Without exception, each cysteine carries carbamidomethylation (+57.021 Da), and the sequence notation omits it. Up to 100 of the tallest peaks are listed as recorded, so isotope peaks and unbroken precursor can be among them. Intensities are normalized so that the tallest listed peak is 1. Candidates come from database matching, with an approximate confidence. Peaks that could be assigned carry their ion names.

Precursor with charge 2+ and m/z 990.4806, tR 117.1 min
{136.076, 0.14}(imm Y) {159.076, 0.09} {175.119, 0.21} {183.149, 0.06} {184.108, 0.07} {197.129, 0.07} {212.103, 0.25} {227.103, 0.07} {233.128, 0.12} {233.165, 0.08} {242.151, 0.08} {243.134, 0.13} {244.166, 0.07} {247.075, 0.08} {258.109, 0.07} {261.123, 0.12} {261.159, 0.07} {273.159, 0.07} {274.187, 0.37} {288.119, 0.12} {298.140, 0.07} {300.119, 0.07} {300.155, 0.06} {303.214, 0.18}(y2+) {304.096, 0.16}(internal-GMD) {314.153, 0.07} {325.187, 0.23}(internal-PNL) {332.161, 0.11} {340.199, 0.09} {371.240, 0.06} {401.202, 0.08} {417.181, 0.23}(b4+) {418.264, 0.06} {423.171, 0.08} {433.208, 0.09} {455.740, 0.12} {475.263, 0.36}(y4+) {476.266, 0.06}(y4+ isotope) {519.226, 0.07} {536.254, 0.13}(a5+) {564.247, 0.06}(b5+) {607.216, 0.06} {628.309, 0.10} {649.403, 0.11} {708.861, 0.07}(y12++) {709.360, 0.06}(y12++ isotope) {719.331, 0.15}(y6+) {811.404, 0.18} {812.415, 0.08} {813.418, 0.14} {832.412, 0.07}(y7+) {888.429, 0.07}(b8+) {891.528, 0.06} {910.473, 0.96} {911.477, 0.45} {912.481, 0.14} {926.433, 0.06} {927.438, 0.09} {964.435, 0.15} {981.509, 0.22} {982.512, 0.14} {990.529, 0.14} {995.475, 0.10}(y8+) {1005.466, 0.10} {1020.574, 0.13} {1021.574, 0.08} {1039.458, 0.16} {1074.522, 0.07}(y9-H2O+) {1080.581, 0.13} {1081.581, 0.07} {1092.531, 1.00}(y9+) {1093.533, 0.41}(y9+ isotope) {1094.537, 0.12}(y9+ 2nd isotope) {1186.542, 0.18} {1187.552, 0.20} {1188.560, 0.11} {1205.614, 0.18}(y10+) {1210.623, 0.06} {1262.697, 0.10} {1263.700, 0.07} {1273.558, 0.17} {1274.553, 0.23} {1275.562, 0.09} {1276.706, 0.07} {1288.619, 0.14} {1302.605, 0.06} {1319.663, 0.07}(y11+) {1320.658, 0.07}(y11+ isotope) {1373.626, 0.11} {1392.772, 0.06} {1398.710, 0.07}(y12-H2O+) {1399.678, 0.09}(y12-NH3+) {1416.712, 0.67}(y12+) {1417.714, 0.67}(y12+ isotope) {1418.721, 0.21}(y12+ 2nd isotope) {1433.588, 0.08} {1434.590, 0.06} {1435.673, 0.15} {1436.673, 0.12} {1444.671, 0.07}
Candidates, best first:
1. LGMDFPNLPYLEDGDRK	99%
Modified residues: none
Calculated mass: 1978.9459 Da
Error: +0.4 ppm
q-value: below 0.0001
Protein: glutathione transferase (A0A8C4HZ74)
Protein positions: 42-58
Order taken from the database: L1-D4, E12-D13, G14-D15, R16-K17

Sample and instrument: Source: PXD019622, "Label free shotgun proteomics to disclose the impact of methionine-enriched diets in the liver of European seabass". The material is from Dicentrarchus labrax. Sample details: material: liver; time: 85 days of feeding. Cleaved with trypsin. Measured on Q Exactive.